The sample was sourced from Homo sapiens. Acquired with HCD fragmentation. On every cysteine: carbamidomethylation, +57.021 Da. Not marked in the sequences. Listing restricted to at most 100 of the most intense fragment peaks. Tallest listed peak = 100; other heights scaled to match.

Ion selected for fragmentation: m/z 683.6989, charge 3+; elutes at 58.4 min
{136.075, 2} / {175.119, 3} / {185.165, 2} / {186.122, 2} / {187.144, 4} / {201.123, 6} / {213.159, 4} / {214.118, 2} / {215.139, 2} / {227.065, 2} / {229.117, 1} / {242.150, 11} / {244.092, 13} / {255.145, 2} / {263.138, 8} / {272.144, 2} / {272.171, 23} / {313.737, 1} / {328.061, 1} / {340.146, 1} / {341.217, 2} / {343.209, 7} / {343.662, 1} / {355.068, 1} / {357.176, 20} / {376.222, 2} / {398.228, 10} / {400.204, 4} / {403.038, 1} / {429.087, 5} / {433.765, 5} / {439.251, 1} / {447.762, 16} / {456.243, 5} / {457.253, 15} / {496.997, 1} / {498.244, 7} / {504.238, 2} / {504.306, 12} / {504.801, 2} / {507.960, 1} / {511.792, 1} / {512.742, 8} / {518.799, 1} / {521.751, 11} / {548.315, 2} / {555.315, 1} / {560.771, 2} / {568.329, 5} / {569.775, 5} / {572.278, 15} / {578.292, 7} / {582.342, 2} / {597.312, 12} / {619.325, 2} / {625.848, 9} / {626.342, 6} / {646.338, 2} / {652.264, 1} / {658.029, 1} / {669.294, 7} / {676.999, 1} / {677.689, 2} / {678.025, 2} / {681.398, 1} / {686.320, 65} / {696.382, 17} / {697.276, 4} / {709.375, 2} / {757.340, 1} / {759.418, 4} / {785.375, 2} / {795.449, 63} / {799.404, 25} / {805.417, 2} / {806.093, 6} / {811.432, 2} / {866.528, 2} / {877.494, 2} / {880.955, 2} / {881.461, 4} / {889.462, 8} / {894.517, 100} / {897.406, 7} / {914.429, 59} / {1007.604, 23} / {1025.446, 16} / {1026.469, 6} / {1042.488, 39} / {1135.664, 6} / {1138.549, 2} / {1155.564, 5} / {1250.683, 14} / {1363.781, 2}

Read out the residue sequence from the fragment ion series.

With a charge of 3+, the precursor at m/z 683.6989 amounts to 2048.075 Da as a neutral molecule.

y ions read from the C-terminal end; the starting point is water plus a proton (19.018):
y1 175.119: +156.101 = R
y2 272.171: +97.052 = P
y3 343.209: +71.038 = A
y4 457.253: +114.044 = N
y5 572.278: +115.025 = D
y6 686.320: +114.042 = N
y7 799.404: +113.084 = L/I
y8 914.429: +115.025 = D
y9 1042.488: +128.059 = Q
y10 1155.564: +113.076 = L/I
MH+ exceeds the last y ion by 893.52, corresponding to residues left unassigned

We read the b series from the N-terminus, starting from a proton (1.007):
b2 214.118: +213.111 = a gap that could be G + R, or N + V
b4 498.244: +284.126 = a gap that could be F + H
b5 597.312: +99.068 = V
b6 696.382: +99.070 = V
b7 795.449: +99.067 = V
b8 894.517: +99.068 = V
b9 1007.604: +113.087 = L/I
b10 1135.664: +128.060 = Q
b11 1250.683: +115.019 = D
b12 1363.781: +113.098 = L/I

What the steps support is {213.111}{284.126}VVVVLQDLNDNAPR; they leave the rest open. Read L as L or I.

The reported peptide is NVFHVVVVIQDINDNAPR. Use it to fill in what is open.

Gap 213.111 -> NV (213.111)
Gap 284.126 -> FH (284.127)
Peptide mass: 2048.080 Da (calculated).

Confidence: very strong
Peaks accounted for: [(175.12, "y1"), (272.17, "y2"), (343.21, "y3"), (457.25, "y4"), (572.28, "y5"), (686.32, "y6"), (343.66, "y6++"), (799.40, "y7"), (400.20, "y7++"), (914.43, "y8"), (1042.49, "y9"), (521.75, "y9++"), (1155.56, "y10"), (578.29, "y10++"), (214.12, "b2"), (498.24, "b4"), (597.31, "b5"), (696.38, "b6"), (795.45, "b7"), (398.23, "b7++"), (894.52, "b8"), (447.76, "b8++"), (1007.60, "b9"), (504.31, "b9++"), (1135.66, "b10"), (568.33, "b10++"), (1250.68, "b11"), (625.85, "b11++"), (1363.78, "b12"), (889.46, "b16++"), (255.15, "y2-NH3"), (669.29, "y6-NH3"), (897.41, "y8-NH3"), (512.74, "y9-H2O++"), (1138.55, "y10-NH3"), (569.78, "y10-NH3++"), (877.49, "b8-NH3"), (439.25, "b8-NH3++"), (880.96, "b16-NH3++"), (186.12, "a2"), (866.53, "a8"), (677.69, "p-H2O+++"), (678.03, "p-NH3+++"), (185.17, "VI-CO internal"), (201.12, "DI-CO internal"), (213.16, "VI internal"), (229.12, "DI internal"), (242.15, "IQ internal"), (244.09, "QD internal"), (341.22, "VIQ internal"), (357.18, "IQD internal"), (456.24, "VIQD internal"), (881.46, "b16-NH3++ 13C")]